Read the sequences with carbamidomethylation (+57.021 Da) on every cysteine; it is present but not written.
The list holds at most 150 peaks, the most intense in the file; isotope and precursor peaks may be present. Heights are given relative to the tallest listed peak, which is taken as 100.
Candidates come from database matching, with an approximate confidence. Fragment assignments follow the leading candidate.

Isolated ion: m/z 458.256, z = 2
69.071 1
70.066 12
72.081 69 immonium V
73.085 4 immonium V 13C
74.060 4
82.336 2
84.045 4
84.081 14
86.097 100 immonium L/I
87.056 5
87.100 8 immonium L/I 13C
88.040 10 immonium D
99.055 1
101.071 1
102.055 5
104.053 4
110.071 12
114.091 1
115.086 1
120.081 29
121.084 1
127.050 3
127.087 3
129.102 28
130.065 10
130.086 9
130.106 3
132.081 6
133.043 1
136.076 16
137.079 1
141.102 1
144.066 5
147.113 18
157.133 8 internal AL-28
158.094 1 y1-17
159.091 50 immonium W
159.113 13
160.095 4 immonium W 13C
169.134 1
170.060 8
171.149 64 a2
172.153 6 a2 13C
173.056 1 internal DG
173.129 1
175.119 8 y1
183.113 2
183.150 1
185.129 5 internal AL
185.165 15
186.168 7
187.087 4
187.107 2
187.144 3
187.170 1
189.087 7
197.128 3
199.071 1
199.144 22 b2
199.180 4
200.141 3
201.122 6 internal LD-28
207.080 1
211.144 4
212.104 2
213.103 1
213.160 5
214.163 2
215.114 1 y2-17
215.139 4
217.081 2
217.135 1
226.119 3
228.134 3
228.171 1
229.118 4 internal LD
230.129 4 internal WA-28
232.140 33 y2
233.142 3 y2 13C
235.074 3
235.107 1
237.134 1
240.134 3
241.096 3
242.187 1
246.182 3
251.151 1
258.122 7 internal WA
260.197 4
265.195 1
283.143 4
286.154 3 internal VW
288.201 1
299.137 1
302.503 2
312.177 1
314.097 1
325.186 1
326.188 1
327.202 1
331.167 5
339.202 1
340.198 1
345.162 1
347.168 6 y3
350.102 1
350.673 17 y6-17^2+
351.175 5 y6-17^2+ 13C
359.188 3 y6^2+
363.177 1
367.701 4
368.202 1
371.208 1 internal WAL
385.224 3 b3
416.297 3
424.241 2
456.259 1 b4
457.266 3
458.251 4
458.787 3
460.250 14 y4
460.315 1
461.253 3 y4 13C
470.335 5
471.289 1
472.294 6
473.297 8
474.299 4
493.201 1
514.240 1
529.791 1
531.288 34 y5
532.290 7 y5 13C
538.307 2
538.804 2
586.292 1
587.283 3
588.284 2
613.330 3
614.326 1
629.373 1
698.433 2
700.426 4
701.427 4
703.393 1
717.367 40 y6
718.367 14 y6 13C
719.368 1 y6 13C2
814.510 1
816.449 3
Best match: VVWALDGR [0.99]
Formula: C42H66N12O11; Theoretical neutral mass: 914.4974 Da; Explained intensity: 57%; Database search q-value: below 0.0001; Order taken from the database: none

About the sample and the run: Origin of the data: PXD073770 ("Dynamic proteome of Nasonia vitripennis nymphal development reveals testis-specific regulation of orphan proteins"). Sample species: Nasonia vitripennis. The digest was prepared with trypsin. Measurements were performed with Q Exactive HF as the instrument.